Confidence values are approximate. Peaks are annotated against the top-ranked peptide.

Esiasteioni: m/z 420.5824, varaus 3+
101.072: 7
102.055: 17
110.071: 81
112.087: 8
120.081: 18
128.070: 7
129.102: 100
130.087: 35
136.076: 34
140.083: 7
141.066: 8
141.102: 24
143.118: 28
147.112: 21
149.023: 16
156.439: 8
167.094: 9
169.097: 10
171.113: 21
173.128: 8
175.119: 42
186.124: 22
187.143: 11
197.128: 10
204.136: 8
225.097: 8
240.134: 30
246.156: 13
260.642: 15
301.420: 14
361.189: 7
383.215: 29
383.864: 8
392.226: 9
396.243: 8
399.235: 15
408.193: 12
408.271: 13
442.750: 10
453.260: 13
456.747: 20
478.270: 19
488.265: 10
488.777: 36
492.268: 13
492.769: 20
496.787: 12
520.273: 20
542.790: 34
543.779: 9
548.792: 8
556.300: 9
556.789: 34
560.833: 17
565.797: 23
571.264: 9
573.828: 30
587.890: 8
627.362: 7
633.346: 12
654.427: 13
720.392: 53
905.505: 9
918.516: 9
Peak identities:
110.071,immonium H
720.392,y6
175.119,y1
488.777,y8++
573.828,y10++
383.215,y3
143.118,a2
171.113,b2
520.273,y4
260.642,y4++
246.156,y2
453.260,y7++
905.505,y7
112.087,immonium R-NH3
What it could be:
1. LGLAK(cam)SIHHAR (confidence 90%)
Elemental formula: C55H94N20O14
Precursor mass error: -0.4 ppm
Cleavages seen: 9 of 10
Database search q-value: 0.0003
Protein: Small ribosomal subunit protein uS4 (RPS9, A0A9L0RA62)
Position in protein: 117-127
Organism: Equus caballus

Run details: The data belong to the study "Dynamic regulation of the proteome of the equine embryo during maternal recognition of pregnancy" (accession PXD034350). The sample originates from Equus caballus. Sample conditions: material: embryo (conceptus). The proteins underwent trypsin digestion. Fragmentation was carried out by HCD, with Q Exactive HF as the instrument.